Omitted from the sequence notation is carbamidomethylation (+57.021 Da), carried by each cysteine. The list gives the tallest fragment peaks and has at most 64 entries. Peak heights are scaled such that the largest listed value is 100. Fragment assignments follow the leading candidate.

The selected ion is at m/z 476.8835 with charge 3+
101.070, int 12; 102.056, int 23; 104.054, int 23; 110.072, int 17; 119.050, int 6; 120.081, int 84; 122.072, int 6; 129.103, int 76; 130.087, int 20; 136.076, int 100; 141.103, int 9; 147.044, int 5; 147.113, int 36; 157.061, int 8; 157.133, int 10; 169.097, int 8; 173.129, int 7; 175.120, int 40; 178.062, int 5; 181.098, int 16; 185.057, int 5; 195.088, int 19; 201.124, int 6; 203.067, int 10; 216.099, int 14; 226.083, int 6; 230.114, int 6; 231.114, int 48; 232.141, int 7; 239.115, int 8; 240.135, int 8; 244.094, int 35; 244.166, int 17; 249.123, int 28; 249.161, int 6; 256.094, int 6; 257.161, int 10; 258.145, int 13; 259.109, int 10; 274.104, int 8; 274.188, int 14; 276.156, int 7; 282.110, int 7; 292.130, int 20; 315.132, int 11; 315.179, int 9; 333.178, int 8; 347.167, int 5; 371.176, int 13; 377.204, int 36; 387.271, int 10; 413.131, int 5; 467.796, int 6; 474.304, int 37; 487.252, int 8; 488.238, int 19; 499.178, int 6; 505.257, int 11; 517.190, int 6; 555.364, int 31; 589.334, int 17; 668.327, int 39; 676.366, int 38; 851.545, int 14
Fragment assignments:
101.070 → immonium Q
102.056 → immonium E
104.054 → immonium M
129.103 → y1-H2O
130.087 → y1-NH3
136.076 → immonium Y
147.113 → y1
216.099 → a2
226.083 → b2-H2O
244.094 → b2
256.094 → int. ADS-H2O
258.145 → y2-H2O
274.104 → int. ADS
276.156 → y2
315.132 → b3
377.204 → y3
413.131 → b4-NH3
487.252 → y4-H2O
488.238 → y4-NH3
499.178 → b5-H2O
517.190 → b5
668.327 → y5
Match: NEADSMIYQTEK [very strong, 99%]
Chemical formula: C59H93N15O24S; Precursor error: +3.4 ppm; Share of listed intensity explained: 44%; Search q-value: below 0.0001; Neutral mass: 1427.629 Da

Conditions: The sample: material: cell pellet. The peptides result from digestion with trypsin. The experiment used Q Exactive as its mass spectrometer.